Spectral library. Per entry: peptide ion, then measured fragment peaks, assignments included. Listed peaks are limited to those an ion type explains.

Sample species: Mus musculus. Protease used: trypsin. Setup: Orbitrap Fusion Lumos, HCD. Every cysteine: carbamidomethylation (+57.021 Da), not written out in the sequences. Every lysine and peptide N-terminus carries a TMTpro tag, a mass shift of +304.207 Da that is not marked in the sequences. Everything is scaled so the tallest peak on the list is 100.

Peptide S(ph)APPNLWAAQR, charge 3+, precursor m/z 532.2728
m/z 955.5092 (18) y8+
m/z 938.4835 (7) y8-NH3+
m/z 866.5039 (5) b6-H3PO4+
m/z 858.4568 (15) y7+
m/z 851.3967 (10) b5+
m/z 753.4205 (18) b5-H3PO4+
m/z 744.4140 (16) y6+
m/z 640.3019 (5) b3+
m/z 631.3302 (57) y5+
m/z 543.2493 (15) b2+
m/z 542.3250 (9) b3-H3PO4+
m/z 526.7861 (5) y9++
m/z 445.2728 (100) b2-H3PO4+
m/z 445.2510 (55) y4+
m/z 428.2248 (5) y4-NH3+
m/z 374.2144 (17) y3+
m/z 357.1871 (4) y3-NH3+
m/z 309.1553 (12) internal PPN
m/z 307.6557 (6) y5-NH3++
m/z 305.2140 (33) cleaved tag
m/z 303.1772 (4) y2+
m/z 286.1504 (6) y2-NH3+
m/z 212.1025 (9) internal PN
m/z 175.1187 (11) y1+
m/z 159.0914 (23) W immonium
Assignment confidence: confident, 99%

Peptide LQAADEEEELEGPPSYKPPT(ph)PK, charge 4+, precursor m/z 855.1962
m/z 1319.6239 (28) b9+
m/z 1190.5820 (19) b8+
m/z 1061.5403 (32) b7+
m/z 932.4981 (44) b6+
m/z 923.4895 (15) y5+
m/z 880.0211 (13) y11-H3PO4++
m/z 877.5080 (20) internal PPSYK
m/z 851.5109 (22) y10-H3PO4++
m/z 825.5133 (24) y5-H3PO4+
m/z 803.4562 (45) b5+
m/z 802.9833 (9) y9-H3PO4++
m/z 780.4559 (13) internal PSYK
m/z 728.4619 (7) y4-H3PO4+
m/z 688.4299 (51) b4+
m/z 683.4033 (6) internal SYK
m/z 631.4089 (39) y3-H3PO4+
m/z 629.4118 (7) y6-H3PO4++
m/z 617.3932 (36) b3+
m/z 600.6690 (7) y10+++
m/z 548.3719 (100) y2+
m/z 546.3565 (33) b2+
m/z 462.2494 (14) y5++
m/z 451.3196 (43) y1+
m/z 418.2982 (28) b1+
m/z 413.2609 (9) y5-H3PO4++
m/z 390.3031 (7) a1+
m/z 388.1350 (6) internal EEE
m/z 376.1266 (6) internal PPT(ph)
m/z 374.1190 (9) internal DEE
m/z 370.1243 (8) internal EEE-H2O
m/z 305.2143 (31) cleaved tag
m/z 274.6899 (9) y2++
m/z 259.0924 (32) internal EE
m/z 258.1084 (7) internal AAD
m/z 245.0767 (18) internal DE
m/z 243.1339 (7) internal EL
m/z 241.0818 (23) internal EE-H2O
m/z 155.0815 (6) internal GP
Assignment confidence: confident, 99%

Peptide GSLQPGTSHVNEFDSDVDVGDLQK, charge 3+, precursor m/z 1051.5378
m/z 1494.7529 (3) y11+
m/z 1379.7318 (6) y10+
m/z 1292.6987 (5) y9+
m/z 1177.6713 (5) y8+
m/z 1169.6191 (8) b9+
m/z 1095.5159 (7) b18++
m/z 1078.6038 (11) y7+
m/z 1032.5624 (19) b8+
m/z 1014.5508 (13) b8-H2O+
m/z 988.4665 (9) b16++
m/z 979.9606 (4) b16-NH3++
m/z 963.5776 (18) y6+
m/z 945.5308 (14) b7+
m/z 887.4384 (5) b14++
m/z 864.5093 (23) y5+
m/z 844.4836 (6) b6+
m/z 829.9268 (3) b13++
m/z 807.4885 (7) y4+
m/z 756.3909 (13) b12++
m/z 692.4612 (25) y3+
m/z 691.8702 (10) b11++
m/z 690.4092 (100) b4+
m/z 662.4143 (10) a4+
m/z 634.8495 (10) b10++
m/z 625.8434 (3) b10-H2O++
m/z 585.3145 (19) b9++
m/z 579.3779 (18) y2+
m/z 579.2875 (6) internal PGTSHV
m/z 576.3093 (14) b9-H2O++
m/z 562.3511 (28) b3+
m/z 534.3572 (6) a3+
m/z 480.2196 (10) internal HVNE
m/z 451.3195 (32) y1+
m/z 449.2673 (14) b2+
m/z 362.2362 (4) b1+
m/z 343.1598 (4) internal VNE
m/z 325.1503 (4) internal VNE-H2O
m/z 305.2141 (15) cleaved tag
m/z 237.1342 (3) internal HV
m/z 110.0711 (23) H immonium
Assignment confidence: confident, 99%